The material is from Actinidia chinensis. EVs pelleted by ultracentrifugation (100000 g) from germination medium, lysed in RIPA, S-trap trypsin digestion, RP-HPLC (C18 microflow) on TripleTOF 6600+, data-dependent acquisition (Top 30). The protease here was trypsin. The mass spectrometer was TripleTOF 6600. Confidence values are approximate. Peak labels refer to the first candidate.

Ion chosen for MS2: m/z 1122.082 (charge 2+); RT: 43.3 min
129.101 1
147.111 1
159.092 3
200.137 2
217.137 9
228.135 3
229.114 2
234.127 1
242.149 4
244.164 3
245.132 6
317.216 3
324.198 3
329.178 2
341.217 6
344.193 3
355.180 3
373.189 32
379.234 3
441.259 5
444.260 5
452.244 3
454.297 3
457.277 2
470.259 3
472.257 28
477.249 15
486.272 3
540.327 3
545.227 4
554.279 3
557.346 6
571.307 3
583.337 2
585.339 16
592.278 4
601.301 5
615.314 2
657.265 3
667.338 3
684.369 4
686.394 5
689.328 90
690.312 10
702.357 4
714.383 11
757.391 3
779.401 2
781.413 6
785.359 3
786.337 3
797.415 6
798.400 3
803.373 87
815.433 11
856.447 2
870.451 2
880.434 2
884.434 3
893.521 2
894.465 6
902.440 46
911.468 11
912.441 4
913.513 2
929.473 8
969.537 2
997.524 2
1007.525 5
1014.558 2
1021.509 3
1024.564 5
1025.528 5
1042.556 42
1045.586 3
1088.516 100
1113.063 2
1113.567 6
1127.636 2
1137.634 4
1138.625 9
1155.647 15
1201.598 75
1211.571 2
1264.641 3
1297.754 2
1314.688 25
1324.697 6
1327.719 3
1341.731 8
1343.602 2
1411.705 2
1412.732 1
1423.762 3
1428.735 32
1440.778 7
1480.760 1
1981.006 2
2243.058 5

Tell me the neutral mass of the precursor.
Result 2242.149 Da; calc: (m/z − 1.00728) × 2.

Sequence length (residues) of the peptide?
19 residues.

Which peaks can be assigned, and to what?
y1 +K	147.111
y3 +GL	317.216
y4 +C(+57.02)	477.249
y5 +D	592.278
y6 +P	689.328
y7 +N	803.373
y8 +V	902.440
y9 +W	1088.516
y10 +L	1201.598
y10(2+)	601.301
y11 +I	1314.688
y12 +N	1428.735
b2 +ML	245.132
b3 +Q	373.189
b4 +V	472.257
b5 +L	585.339
b6 +E	714.383
b7 +T	815.433
b8 +N	929.473
b9 +I	1042.556
b10 +L	1155.647
b11 +W	1341.731
b12 +V	1440.778
y1-H2O	129.101
y7-H2O	785.359
y7-NH3	786.337
y8-H2O	884.434
y12-NH3	1411.705
y17-H2O	1981.006
b3-H2O	355.180
b7-H2O	797.415
b7-NH3	798.400
b8-H2O	911.468
b8-NH3	912.441
b9-H2O	1024.564
b9-NH3	1025.528
b10-H2O	1137.634
b10-NH3	1138.625
b11-NH3	1324.697
b12-NH3	1423.762
a2	217.137
a4	444.260
a5	557.346
a6	686.394
a9	1014.558
precursor-H2O(2+)	1113.063
precursor-NH3(2+)	1113.567
int QV-CO	200.137
int QV	228.135
int LQ	242.149
int LQV	341.217
int QVLE	470.259
Imm-W	159.092

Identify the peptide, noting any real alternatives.
MLQVLETNILWVNPDC(+57.02)GLK
Match probability: 0.99

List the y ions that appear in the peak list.
y1, y3, y4, y5, y6, y7, y8, y9, y10, y11 and y12.

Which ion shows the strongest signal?
The signal at m/z 1088.516 corresponds to y9, namely the last 9 residues (WVNPDCGLK), charge 1+.